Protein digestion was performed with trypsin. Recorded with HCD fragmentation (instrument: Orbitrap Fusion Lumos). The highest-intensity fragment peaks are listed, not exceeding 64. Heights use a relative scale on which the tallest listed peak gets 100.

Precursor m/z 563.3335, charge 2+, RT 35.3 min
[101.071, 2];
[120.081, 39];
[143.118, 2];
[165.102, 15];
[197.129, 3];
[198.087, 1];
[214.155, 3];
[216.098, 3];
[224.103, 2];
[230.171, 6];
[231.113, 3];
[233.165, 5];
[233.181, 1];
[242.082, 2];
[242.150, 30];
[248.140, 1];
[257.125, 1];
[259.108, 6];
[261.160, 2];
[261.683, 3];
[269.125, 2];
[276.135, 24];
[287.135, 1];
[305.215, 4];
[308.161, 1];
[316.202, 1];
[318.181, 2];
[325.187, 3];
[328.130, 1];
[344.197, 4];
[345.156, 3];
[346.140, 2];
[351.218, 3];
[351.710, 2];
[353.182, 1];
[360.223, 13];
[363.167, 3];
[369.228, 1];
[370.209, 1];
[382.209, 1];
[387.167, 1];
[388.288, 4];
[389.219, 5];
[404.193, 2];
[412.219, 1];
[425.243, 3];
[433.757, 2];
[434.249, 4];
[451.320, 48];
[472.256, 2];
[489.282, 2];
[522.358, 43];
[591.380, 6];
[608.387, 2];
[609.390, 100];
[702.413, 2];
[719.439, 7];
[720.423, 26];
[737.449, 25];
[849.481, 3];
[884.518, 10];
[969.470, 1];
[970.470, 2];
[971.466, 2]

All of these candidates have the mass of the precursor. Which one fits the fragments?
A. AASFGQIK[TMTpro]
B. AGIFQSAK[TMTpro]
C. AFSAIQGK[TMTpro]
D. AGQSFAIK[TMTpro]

Candidate B, AGIFQSAK[TMTpro]. Matched b and y ions stand at 1 for A, 8 for B, 1 for C and 2 for D.

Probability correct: 0.99
Peak annotations: a2 = 101.071; immonium F = 120.081; internal QS-H2O = 198.087; a3 = 214.155; internal QS = 216.098; internal IF-CO = 233.165; b3 = 242.150; internal FQ-CO = 248.140; internal IF = 261.160; internal QSA-H2O = 269.125; internal FQ = 276.135; internal QSA = 287.135; tag ion = 305.215; internal GIF = 318.181; internal FQS-H2O = 345.156; y4-H2O 2+ = 360.223; internal FQS = 363.167; y4 2+ = 369.228; b4 = 389.219; y5-H2O 2+ = 433.757; y5-NH3 2+ = 434.249; y1 = 451.320; y2 = 522.358; y3-H2O = 591.380; y3 = 609.390; y4-H2O = 719.439; y4-NH3 = 720.423; y4 = 737.449; y5 = 884.518